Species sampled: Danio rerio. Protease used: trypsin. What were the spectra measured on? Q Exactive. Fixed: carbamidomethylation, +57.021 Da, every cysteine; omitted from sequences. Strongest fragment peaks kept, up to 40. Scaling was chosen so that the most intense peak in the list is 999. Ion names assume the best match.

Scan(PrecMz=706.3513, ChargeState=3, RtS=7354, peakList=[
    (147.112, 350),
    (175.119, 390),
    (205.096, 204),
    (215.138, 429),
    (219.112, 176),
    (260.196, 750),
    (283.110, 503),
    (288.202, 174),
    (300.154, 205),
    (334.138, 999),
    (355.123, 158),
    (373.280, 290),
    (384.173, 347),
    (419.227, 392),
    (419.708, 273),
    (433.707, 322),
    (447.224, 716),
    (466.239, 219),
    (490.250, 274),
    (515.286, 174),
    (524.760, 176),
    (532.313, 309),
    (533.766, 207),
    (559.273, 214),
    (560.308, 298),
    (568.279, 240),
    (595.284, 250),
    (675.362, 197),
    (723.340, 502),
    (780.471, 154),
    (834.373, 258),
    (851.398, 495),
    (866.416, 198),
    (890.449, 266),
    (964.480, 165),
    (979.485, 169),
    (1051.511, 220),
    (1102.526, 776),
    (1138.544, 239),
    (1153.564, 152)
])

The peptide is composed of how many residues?
Residues: 17.

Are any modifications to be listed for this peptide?
No.

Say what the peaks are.
| m/z | ion |
|---|---|
| 175.119 | y1 |
| 466.239 | y3 |
| 595.284 | y4 |
| 723.340 | y5 |
| 851.398 | y6 |
| 964.480 | y7 |
| 1051.511 | y8 |
| 1138.544 | y9 |
| 384.173 | b6²⁺ |
| 866.416 | b7 |
| 433.707 | b7²⁺ |
| 979.485 | b8 |
| 490.250 | b8²⁺ |
| 533.766 | b9²⁺ |
| 1153.564 | b10 |
| 834.373 | y6-NH3 |
| 524.760 | b9-H2O²⁺ |
| 568.279 | b10-H2O²⁺ |

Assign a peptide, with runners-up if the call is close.
SEQHREVLSSLQQEYQR - almost certain, 99%

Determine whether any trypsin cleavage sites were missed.
Missed sites: 1, after R5.